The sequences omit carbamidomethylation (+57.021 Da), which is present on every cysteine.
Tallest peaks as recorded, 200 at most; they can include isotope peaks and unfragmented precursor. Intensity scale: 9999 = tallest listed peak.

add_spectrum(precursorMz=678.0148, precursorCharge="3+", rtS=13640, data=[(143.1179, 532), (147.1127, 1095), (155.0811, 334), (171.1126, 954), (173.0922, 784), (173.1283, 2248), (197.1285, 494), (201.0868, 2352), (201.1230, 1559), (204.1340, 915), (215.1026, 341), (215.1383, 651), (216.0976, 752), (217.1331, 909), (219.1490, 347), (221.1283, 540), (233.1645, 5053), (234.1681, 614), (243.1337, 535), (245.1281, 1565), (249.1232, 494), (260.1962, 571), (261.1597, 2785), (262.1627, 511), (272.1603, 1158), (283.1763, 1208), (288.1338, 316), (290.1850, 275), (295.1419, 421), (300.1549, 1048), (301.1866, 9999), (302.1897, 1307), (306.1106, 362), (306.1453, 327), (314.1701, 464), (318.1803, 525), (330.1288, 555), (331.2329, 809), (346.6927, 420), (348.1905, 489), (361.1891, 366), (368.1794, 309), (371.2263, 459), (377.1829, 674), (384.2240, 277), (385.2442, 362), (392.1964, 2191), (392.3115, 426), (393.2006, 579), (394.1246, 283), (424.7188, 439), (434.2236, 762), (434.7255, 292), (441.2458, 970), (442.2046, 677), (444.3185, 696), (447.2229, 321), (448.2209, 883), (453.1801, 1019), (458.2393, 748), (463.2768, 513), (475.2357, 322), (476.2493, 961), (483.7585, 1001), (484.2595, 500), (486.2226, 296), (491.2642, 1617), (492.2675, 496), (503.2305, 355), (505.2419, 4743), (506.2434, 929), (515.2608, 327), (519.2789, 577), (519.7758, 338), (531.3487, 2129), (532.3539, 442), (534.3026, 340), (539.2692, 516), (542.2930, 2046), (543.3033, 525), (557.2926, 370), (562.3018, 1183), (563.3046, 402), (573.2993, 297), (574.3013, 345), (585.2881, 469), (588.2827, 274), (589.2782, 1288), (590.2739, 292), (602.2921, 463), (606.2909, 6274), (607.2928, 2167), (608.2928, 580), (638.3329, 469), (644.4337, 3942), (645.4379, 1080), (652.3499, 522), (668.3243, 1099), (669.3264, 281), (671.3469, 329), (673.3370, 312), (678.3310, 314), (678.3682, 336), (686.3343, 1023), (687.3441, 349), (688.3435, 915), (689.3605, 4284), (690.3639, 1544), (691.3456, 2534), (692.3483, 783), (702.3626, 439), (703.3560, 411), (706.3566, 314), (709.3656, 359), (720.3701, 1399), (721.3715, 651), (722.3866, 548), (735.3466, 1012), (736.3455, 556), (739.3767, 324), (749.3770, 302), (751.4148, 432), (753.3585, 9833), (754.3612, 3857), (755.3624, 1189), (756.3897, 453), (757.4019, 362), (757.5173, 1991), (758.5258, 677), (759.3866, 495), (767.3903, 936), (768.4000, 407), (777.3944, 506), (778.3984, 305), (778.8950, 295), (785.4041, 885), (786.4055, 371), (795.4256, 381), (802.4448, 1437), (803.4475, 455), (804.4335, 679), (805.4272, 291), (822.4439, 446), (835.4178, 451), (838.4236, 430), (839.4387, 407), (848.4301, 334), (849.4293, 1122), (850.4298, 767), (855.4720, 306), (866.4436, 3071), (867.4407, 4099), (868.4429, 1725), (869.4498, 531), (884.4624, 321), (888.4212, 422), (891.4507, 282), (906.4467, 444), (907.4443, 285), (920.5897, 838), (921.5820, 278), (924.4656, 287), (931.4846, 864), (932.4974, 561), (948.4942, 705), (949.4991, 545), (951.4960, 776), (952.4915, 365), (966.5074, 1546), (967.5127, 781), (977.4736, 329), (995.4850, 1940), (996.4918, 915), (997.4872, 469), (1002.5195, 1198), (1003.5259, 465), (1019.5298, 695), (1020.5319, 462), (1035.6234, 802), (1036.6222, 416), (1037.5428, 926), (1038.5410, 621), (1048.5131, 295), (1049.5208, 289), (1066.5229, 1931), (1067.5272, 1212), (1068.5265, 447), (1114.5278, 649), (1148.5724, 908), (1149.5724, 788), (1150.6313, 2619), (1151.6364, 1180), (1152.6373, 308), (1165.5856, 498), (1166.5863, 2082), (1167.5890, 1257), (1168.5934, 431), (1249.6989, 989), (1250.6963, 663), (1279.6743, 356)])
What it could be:
* FLSQPFFVAEIFTGM[Oxidation]PGK (almost certain)
Elemental formula: C98H142N20O25S
Calculated mass: 2031.0176 Da
Error: +2.5 ppm
Intensity explained: 68%
Bonds covered: 16 of 17
Assignments:
147.1127	y1
204.1340	y2
301.1866	y3
448.2209	y4
505.2419	y5
606.2909	y6
753.3585	y7
377.1829	y7++
866.4436	y8
995.4850	y9
1066.5229	y10
1165.5856	y11
261.1597	b2
348.1905	b3
476.2493	b4
573.2993	b5
720.3701	b6
867.4407	b7
966.5074	b8
1037.5428	b9
1166.5863	b10
1279.6743	b11
283.1763	y3-H2O
384.2240	y4-CH4SO
441.2458	y5-CH4SO
542.2930	y6-CH4SO
588.2827	y6-H2O
689.3605	y7-CH4SO
735.3466	y7-H2O
368.1794	y7-H2O++
802.4448	y8-CH4SO
848.4301	y8-H2O
424.7188	y8-H2O++
931.4846	y9-CH4SO
977.4736	y9-H2O
1002.5195	y10-CH4SO
1048.5131	y10-H2O
458.2393	b4-H2O
702.3626	b6-H2O
849.4293	b7-H2O
948.4942	b8-H2O
1019.5298	b9-H2O
1148.5724	b10-H2O
233.1645	a2
839.4387	a7
143.1179	VA-CO internal
155.0811	PG internal
171.1126	VA internal
173.0922	AE-CO internal
201.0868	AE internal
215.1383	EI-CO internal
216.0976	SQ internal
217.1331	PF-CO internal
221.1283	FT-CO internal
243.1337	EI internal
245.1281	PF internal
249.1232	FT internal
288.1338	FTG-H2O internal
295.1419	FF internal
300.1549	VAE internal
306.1106	TGM[Oxidation] internal
306.1453	FTG internal
314.1701	AEI internal
318.1803	FVA internal
392.1964	PFF internal
447.2229	FVAE internal
453.1801	FTGM[Oxidation] internal
491.2642	PFFV internal
562.3018	PFFVA internal
691.3456	PFFVAE internal
234.1681	a2 13C
262.1627	b2 13C
302.1897	y3 13C
393.2006	PFF internal 13C
492.2675	PFFV internal 13C
506.2434	y5 13C
563.3046	PFFVA internal 13C
607.2928	y6 13C
608.2928	y6 13C2
690.3639	y7-CH4SO 13C
692.3483	PFFVAE internal 13C
721.3715	b6 13C
736.3455	y7-H2O 13C
754.3612	y7 13C
755.3624	y7 13C2
803.4475	y8-CH4SO 13C
850.4298	b7-H2O 13C
868.4429	b7 13C
869.4498	b7 13C2
949.4991	b8-H2O 13C
967.5127	b8 13C
996.4918	y9 13C
997.4872	y9 13C2
1003.5259	y10-CH4SO 13C
1020.5319	b9-H2O 13C
1038.5410	b9 13C
1049.5208	y10-H2O 13C
1067.5272	y10 13C
1068.5265	y10 13C2
1149.5724	b10-H2O 13C
1167.5890	b10 13C
1168.5934	b10 13C2
Likely also present: TVAVEEGVVDDYLLSLALK, 3+, precursor 678.71. Ions: b2 201.1230, y2 260.1962, b3 272.1603, y3 331.2329, b4 371.2263, y4 444.3185, y5 531.3487, y6 644.4337, b7 686.3343, y7 757.5173, b8 785.4041, b11 1114.5278, y10 1150.6313, y11 1249.6989

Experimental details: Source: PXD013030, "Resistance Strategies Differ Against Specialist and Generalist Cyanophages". Conditions of this sample: organism: Synechococcus; treatment: cyanophage infection. The digestion used trypsin. Data were collected with HCD fragmentation on Q Exactive.